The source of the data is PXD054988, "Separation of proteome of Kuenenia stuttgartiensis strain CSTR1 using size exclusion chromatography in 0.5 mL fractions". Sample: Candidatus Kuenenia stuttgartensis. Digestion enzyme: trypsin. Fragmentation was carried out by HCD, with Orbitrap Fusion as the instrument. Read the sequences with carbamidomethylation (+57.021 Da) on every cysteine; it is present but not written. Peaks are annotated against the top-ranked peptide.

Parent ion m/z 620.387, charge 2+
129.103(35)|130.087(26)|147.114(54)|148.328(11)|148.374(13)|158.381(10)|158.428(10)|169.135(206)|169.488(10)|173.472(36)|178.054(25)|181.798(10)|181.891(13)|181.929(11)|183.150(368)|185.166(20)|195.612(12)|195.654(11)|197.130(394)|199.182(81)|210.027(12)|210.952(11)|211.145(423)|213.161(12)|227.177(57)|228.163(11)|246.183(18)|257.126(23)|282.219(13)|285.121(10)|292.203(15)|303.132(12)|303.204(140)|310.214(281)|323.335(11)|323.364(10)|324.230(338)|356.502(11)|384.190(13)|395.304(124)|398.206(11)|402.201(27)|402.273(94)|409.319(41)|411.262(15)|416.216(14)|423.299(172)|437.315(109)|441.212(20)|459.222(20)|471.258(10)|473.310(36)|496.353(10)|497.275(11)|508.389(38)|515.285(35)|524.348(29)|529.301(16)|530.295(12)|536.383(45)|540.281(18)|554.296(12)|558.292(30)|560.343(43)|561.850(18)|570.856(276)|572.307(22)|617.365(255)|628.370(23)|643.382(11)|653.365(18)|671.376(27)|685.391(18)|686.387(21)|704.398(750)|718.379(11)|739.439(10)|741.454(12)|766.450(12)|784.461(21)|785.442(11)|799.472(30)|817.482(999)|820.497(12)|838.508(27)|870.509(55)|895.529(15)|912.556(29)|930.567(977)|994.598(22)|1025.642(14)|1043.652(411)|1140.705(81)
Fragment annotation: 817.482 = y9, 930.567 = y10, 704.398 = y8, 211.145 = internal-PI, 1043.652 = y11, 197.130 = b2, 183.150 = internal-PI-CO, 324.230 = internal-PII, 310.214 = b3, 570.856 = y12^2, 617.365 = y7, 169.135 = a2, 423.299 = b4, 303.204 = y3, 395.304 = a4, 437.315 = internal-PIIL, 402.273 = y4, 1140.705 = y12, 199.182 = internal-II-CO, 227.177 = internal-II, 147.114 = y1, 536.383 = b5, 560.343 = y6, 508.389 = a5, 473.310 = y5, 129.103 = y1-H2O, 799.472 = y9-H2O, 912.556 = y10-H2O, 524.348 = internal-PIILS, 838.508 = b9, 130.087 = y1-NH3, 994.598 = b11, 686.387 = y8-H2O, 561.850 = y12-H2O^2, 246.183 = y2, 292.203 = b3-H2O, 1025.642 = y11-H2O, 282.219 = a3, 303.132 = internal-SGSA, 820.497 = b9-H2O
Leading candidate: VPIILSGSAVGVK
Certainty: firm, 99%
Mods: none
Chemical formula: C57H102N14O16
Theoretical neutral mass: 1238.7598 Da
Share of listed intensity explained: 89%
Bonds covered: 12 of 12
Protein: Large ribosomal subunit protein bL25 (RplY, Q1Q7H1)
Species: Kuenenia stuttgartiensis
Stretches of unproven order: none